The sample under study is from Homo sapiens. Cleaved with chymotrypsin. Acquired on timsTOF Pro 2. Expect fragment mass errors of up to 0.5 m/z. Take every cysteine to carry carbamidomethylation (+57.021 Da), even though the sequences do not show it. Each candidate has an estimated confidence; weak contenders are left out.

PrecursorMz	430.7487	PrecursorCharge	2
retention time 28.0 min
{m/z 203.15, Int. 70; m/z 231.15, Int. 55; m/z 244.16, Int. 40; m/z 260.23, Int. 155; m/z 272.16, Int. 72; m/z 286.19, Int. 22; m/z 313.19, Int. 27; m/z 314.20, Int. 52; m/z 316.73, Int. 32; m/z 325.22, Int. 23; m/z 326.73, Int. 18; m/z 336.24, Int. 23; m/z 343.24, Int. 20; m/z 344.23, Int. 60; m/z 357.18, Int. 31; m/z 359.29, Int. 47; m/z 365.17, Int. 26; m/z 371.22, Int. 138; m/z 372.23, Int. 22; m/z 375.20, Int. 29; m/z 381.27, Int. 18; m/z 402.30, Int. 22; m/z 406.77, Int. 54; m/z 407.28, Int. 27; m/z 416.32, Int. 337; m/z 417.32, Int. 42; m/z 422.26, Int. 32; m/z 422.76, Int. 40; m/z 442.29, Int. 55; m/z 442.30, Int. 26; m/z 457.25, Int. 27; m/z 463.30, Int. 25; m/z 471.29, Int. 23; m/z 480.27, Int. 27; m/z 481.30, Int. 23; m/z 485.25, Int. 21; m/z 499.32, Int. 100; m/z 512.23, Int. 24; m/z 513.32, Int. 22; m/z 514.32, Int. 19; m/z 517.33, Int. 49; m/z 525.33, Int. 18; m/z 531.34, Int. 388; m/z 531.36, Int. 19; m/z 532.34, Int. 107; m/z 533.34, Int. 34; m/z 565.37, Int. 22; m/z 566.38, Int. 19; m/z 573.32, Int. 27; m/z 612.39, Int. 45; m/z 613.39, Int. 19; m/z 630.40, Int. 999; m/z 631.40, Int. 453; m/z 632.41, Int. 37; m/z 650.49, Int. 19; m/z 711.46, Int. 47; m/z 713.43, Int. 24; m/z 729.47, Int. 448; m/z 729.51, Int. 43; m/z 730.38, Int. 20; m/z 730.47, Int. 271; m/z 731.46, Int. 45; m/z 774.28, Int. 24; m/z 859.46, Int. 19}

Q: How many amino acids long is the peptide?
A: Its length is 8 residues.

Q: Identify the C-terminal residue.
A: L/I (leucine or isoleucine).

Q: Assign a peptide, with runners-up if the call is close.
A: MVVDGVKL
P(correct): 99%

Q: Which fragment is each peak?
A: y6 = 630.40 | y6+i = 631.40 | y7 = 729.47 | y5 = 531.34 | y4 = 416.32 | y2 = 260.23 | a2 = 203.15 | b2 = 231.15 | y3 = 359.29 | y6-H2O = 612.39 | a6 = 573.32

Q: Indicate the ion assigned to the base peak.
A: m/z 630.40, ion y6, the last 6 residues (VDGVKL), charge 1+.

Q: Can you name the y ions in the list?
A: y2, y3, y4, y5, y6 and y7.